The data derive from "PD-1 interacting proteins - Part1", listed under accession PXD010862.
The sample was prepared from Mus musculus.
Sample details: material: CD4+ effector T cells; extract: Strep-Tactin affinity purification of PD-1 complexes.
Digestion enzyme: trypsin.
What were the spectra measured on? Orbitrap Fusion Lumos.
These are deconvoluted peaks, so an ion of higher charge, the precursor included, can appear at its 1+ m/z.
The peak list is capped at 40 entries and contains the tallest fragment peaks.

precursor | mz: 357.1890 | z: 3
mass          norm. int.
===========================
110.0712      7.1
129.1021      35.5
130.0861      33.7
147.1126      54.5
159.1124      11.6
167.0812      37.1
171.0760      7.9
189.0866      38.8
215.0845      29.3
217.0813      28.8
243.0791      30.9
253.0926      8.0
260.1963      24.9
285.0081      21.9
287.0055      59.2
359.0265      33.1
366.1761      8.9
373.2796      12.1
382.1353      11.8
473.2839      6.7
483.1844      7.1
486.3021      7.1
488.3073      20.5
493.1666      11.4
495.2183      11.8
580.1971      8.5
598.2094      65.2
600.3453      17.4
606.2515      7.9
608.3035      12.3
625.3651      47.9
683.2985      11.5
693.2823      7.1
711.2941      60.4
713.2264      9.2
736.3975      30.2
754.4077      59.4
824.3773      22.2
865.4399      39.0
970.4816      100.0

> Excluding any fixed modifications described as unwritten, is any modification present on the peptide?
Modifications to report: none.

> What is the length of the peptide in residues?
The peptide is 9 residues long.

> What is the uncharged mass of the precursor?
1068.545 Da; that is (m/z − 1.00728) times 3.

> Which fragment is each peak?
970.4816,y(8)
754.4077,y(6)
147.1126,y(1)
625.3651,y(5)
865.4399,y(7)-18
189.0866,internal SE-28
129.1021,y(1)-18
130.0861,y(1)-17
736.3975,y(6)-18
217.0813,internal SE
260.1963,y(2)
488.3073,y(4)
373.2796,y(3)
382.1353,internal EHD
495.2183,internal EHDI
159.1124,a(2)
366.1761,internal HDI
253.0926,internal HD
483.1844,internal SEEH
110.0712,imm H

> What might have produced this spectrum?
VSEEHDILK, probability 0.99

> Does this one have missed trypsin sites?
Zero.

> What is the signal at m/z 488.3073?
At m/z 488.3073: y(4), corresponding to the last 4 residues (DILK), charge 1+.

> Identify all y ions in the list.
y1, y2, y3, y4, y5, y6 and y8.

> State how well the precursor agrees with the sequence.
By calculation the m/z is 357.1890, which means an error of 0.0 ppm.